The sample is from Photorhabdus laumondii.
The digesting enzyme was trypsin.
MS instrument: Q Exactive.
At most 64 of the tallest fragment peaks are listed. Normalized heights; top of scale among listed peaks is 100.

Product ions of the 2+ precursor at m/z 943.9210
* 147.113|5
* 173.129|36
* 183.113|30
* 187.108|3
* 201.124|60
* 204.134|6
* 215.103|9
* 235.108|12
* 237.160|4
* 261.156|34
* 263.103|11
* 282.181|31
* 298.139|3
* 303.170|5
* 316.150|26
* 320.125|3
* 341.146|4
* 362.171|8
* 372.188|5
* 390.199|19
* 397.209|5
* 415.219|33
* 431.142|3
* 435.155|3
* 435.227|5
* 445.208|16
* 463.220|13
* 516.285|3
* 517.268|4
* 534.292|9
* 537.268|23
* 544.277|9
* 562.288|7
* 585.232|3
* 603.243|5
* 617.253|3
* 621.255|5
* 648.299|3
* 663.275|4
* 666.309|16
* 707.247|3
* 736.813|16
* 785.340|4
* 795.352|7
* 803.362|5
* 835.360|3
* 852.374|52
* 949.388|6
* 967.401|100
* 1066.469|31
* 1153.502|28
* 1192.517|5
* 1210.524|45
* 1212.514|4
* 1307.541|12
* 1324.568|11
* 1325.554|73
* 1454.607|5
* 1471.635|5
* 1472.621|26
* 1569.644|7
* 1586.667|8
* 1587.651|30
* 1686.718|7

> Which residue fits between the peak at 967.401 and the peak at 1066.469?
With a residue mass of 99.068, valine (V) matches the gap of 99.068.

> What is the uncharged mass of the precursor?
In daltons, 1885.827, from (m/z − 1.00728) × 2.

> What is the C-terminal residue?
K, lysine.

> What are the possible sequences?
VTVDFN[+0.9840]GSVDGEEFEGGK (confidence 99%)

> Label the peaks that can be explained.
[(147.113, "y1"), (173.129, "a2"), (183.113, "b2-18"), (187.108, "y2-17"), (201.124, "b2"), (204.134, "y2"), (215.103, "internal VD"), (235.108, "internal DF-28"), (261.156, "y3"), (263.103, "internal DF"), (282.181, "b3-18"), (298.139, "internal TVD-18"), (316.150, "internal TVD"), (320.125, "internal FN[+0.9840]G"), (362.171, "internal VDF"), (372.188, "y4-18"), (390.199, "y4"), (397.209, "b4-18"), (415.219, "b4"), (431.142, "internal DGEE"), (435.155, "internal DFN[+0.9840]G"), (463.220, "internal TVDF"), (534.292, "a5"), (537.268, "y5"), (544.277, "b5-18"), (562.288, "b5"), (648.299, "y6-18"), (663.275, "y13(2+)"), (666.309, "y6"), (736.813, "y14(2+)"), (795.352, "y7"), (803.362, "b8-18"), (852.374, "y8"), (949.388, "y9-18"), (967.401, "y9"), (1066.469, "y10"), (1153.502, "y11"), (1192.517, "y12-18"), (1210.524, "y12"), (1307.541, "y13-18"), (1325.554, "y13"), (1454.607, "y14-18"), (1472.621, "y14"), (1569.644, "y15-18"), (1587.651, "y15"), (1686.718, "y16")]

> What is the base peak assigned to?
The ion y9 accounts for m/z 967.401: the last 9 residues (DGEEFEGGK), charge 1+.

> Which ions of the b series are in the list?
b2, b4 and b5.

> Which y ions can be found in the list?
y1, y2, y3, y4, y5, y6, y7, y8, y9, y10, y11, y12, y13, y14, y15 and y16.